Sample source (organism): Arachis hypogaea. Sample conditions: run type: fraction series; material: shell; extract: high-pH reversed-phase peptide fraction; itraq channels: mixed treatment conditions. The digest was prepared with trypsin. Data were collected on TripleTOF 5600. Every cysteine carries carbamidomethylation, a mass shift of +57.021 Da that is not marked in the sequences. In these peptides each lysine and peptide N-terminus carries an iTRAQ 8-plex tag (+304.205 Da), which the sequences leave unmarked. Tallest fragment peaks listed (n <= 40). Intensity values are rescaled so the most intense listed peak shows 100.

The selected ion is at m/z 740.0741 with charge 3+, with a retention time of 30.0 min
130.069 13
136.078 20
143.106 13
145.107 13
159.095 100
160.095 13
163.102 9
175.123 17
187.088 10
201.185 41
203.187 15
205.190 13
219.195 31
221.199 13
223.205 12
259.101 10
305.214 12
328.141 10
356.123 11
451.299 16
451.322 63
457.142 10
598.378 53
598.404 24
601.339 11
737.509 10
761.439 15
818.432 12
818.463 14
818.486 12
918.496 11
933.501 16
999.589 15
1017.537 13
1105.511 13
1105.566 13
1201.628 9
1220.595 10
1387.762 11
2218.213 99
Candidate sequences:
1. KFDSDVSLEVIAMR | 90%
PTMs: only the fixed ones
Explained intensity: 20%
Protein's organism: Arachis hypogaea
Fragment annotation: 601.339 = b5²⁺, 737.509 = b1, 918.496 = y8, 999.589 = b3, 1201.628 = y11-H2O, 1387.762 = b7, 2218.213 = p